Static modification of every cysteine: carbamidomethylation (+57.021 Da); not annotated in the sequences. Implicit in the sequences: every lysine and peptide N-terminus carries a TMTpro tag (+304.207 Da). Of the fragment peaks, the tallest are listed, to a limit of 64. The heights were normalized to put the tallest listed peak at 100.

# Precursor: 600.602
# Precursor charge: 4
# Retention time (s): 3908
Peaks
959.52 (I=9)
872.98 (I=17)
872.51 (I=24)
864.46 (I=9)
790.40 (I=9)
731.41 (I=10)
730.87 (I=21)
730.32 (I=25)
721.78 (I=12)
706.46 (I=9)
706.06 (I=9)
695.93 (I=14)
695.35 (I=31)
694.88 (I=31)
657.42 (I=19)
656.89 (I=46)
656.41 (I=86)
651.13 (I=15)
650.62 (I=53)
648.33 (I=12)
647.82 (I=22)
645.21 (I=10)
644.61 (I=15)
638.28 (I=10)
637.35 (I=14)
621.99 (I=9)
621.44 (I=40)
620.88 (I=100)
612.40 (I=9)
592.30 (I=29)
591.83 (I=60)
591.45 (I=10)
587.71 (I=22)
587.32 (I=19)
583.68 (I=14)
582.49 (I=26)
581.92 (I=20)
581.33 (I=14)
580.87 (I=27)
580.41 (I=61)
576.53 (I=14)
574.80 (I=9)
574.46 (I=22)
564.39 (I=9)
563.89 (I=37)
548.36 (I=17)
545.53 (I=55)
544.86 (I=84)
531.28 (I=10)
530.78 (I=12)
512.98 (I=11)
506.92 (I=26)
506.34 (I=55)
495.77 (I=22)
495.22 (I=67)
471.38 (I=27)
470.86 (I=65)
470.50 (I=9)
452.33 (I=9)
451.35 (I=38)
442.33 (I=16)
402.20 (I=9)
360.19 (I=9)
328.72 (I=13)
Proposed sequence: HTIFGEVANDAGKK 0.99
Modified residues: only the fixed ones; Formula: C89[13C]21H178N22[15N]6O30; Theoretical neutral mass: 2398.3790 Da; Bond coverage: 9 of 13; Measured neutral mass: 2398.379 Da; Stretches of unproven order: T2-I3, F4-E6, G12-K13
Peak labels: 328.72 -> b3(2+); 442.33 -> b1; 451.35 -> y1; 452.33 -> y1+i; 495.22 -> b6(2+); 544.86 -> b7(2+); 563.89 -> y5(2+); 580.41 -> b8(2+); 620.88 -> y6(2+); 637.35 -> b9(2+); 650.62 -> b13(3+); 656.89 -> y7(2+); 695.35 -> b10(2+); 706.06 -> y8(2+); 730.32 -> b11(2+); 872.51 -> y11(2+)

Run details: The sample was taken from Streptomyces formicae. Recorded for this sample: material: whole-cell biomass; medium: SFM agar; time: 5 days growth. Peptides were generated by digestion with trypsin. For these measurements the instrument was Orbitrap Eclipse and fragmentation was done by CID. Low-resolution MS/MS; allow 0.5 m/z on fragment masses.